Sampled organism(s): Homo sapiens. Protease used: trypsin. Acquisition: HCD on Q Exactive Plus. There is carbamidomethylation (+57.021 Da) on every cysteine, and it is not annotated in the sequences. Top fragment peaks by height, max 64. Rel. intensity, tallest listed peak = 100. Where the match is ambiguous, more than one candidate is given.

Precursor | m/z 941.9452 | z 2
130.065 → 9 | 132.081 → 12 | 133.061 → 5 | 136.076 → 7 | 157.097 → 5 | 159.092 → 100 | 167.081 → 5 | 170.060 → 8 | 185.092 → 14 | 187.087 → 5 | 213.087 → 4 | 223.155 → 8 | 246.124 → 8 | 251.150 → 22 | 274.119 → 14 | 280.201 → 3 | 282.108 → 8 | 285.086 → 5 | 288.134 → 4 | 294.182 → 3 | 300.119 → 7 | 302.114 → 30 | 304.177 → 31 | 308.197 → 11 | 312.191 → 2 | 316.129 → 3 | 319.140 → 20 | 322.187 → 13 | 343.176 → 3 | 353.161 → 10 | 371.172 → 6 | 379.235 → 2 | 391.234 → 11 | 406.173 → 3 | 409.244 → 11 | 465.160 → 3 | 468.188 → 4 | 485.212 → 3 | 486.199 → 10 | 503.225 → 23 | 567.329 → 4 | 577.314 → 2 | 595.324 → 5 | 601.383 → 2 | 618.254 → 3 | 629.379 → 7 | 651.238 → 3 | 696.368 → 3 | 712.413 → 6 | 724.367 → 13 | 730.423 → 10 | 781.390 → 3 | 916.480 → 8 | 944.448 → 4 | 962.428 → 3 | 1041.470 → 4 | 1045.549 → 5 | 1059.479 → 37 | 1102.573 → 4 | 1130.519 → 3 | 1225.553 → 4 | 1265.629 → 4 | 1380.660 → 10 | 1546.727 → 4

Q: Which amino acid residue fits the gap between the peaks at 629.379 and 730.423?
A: Spacing 101.044 -> threonine (T), residue mass 101.048.

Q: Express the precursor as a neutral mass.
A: (m/z − 1.00728) × 2 = 1881.876 Da.

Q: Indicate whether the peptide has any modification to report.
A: No, there is none to report.

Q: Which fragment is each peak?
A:
159.092 → W immonium
304.177 → b3-H2O
302.114 → y2-NH3
503.225 → y4
251.150 → b2
319.140 → y2
185.092 → int PS
274.119 → int SW
322.187 → b3
724.367 → int PPLTWE
308.197 → int PPL
409.244 → int PPLT
353.161 → int PSW-H2O
730.423 → b7
486.199 → y4-NH3
1380.660 → b12
223.155 → a2
246.124 → int SW-CO
282.108 → int DPS-H2O
629.379 → b6
300.119 → int DPS
136.076 → Y immonium
371.172 → int PSW
712.413 → b7-H2O
157.097 → int PS-CO
595.324 → int PPLTW
167.081 → int PS-H2O
133.061 → y1
1045.549 → b9
1265.629 → b11
288.134 → int TW
1546.727 → b14-H2O
213.087 → int DP
1102.573 → b10
406.173 → y3
316.129 → int WE
465.160 → int EGYD
294.182 → int PLT-H2O
618.254 → y5
485.212 → y4-H2O
379.235 → int LAPP
601.383 → a6
312.191 → int PLT

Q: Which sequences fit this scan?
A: HLAPPLTWEGYDPSWN (0.99)

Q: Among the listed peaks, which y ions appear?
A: y1, y2, y3, y4 and y5.

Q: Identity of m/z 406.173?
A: The peak at m/z 406.173 is y3: the last 3 residues (SWN), charge 1+.